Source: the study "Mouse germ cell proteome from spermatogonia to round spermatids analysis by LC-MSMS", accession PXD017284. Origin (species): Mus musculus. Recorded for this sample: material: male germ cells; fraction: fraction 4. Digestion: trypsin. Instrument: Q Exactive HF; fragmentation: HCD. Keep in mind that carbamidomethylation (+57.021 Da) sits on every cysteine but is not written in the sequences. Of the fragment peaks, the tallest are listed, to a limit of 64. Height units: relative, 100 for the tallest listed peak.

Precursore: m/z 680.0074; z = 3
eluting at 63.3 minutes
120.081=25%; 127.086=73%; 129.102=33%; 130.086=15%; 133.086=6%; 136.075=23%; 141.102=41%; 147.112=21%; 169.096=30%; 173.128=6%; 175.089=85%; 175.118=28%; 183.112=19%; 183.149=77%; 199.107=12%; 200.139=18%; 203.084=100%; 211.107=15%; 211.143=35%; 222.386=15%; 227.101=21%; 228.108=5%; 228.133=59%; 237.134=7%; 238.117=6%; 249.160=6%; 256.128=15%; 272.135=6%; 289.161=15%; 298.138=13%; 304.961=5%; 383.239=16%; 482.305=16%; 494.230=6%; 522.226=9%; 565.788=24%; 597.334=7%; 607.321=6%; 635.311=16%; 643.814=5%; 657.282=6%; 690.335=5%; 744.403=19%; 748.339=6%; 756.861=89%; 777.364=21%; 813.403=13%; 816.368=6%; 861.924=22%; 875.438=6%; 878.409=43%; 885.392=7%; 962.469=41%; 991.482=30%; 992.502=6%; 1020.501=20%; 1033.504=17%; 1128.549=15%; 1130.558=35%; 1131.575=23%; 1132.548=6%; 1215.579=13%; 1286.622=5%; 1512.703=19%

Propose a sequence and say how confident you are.
AMLPLPEASHLTSCQLNR
Est. probability: 99%
Other contenders: nothing close

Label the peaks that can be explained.
175.089 (a2+), 175.118 (y1+), 203.084 (b2+), 272.135 (y2-NH3+), 289.161 (y2+), 298.138 (internal PEA), 522.226 (internal PEASH), 635.311 (y11-NH3++), 643.814 (y11++), 690.335 (y5+), 748.339 (y13-NH3++), 756.861 (y13++), 777.364 (y6+), 813.403 (y14++), 861.924 (y15++), 875.438 (b16++), 878.409 (y7+), 991.482 (y8+), 1128.549 (y9+), 1215.579 (y10+), 1286.622 (y11+), 1512.703 (y13+)

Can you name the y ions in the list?
y1, y2, y5, y6, y7, y8, y9, y10, y11, y13, y14 and y15.